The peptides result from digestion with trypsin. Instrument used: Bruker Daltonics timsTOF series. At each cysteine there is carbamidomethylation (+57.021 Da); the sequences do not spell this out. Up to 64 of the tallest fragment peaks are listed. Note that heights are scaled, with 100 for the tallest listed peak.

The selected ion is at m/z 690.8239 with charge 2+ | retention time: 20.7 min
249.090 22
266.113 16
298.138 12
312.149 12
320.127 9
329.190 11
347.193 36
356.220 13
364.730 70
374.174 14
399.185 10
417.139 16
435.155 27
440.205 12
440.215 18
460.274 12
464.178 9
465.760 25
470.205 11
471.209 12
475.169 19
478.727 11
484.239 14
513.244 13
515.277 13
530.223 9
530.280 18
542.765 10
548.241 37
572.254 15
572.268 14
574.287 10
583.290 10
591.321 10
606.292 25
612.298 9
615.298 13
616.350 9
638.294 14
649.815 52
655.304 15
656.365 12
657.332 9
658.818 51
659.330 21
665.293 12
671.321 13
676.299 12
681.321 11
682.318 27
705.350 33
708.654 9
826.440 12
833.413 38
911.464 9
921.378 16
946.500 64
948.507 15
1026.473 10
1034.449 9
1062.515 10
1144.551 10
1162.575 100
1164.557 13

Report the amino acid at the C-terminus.
The residue is lysine (K).

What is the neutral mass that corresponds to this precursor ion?
1379.633 Da, calculated as (m/z − 1.00728) × 2.

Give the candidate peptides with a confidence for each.
AM[Oxidation]TDLQNMLEAK 99%

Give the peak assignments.
347.193 is y3 +EAK, 460.274 is y4 +L, 591.321 is y5 +M, 705.350 is y6 +N, 833.413 is y7 +Q, 946.500 is y8 +L, 1162.575 is y10 +TD, 655.304 is y11++ +M[Oxidation], 320.127 is b3 +AM[Oxidation]T, 435.155 is b4 +D, 548.241 is b5 +L, 676.299 is b6 +Q, 921.378 is b8 +NM, 1034.449 is b9 +L, 574.287 is y5-NH3, 1144.551 is y10-H2O, 417.139 is b4-H2O, 484.239 is b5-CH4SO, 530.223 is b5-H2O, 612.298 is b6-CH4SO, 682.318 is precursor-NH3++, 374.174 is internal MLE

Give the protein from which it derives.
Golgin subfamily A member 3 (GOLGA3, Q08378), residues 483 to 494.